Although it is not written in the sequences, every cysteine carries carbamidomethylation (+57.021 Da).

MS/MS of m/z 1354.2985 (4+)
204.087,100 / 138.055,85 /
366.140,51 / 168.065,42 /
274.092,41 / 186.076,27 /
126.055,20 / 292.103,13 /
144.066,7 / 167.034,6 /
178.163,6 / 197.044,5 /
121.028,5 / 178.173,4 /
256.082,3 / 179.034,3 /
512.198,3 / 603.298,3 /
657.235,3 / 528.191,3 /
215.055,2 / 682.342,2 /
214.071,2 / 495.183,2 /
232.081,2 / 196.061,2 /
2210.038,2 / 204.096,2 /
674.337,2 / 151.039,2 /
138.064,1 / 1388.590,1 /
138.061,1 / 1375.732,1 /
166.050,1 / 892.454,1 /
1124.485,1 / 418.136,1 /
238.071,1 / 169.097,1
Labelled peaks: no assignments
Candidate sequences: no peptide assigned

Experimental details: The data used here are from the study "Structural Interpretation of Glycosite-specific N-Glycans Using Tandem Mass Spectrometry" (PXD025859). Recorded for this sample: organism: Mus musculus; material: brain; treatment: untreated; extract: C18 desalting, MAX then HILIC glycopeptide enrichment. Proteolysis: trypsin. Run on Orbitrap Fusion Lumos, fragmented with HCD.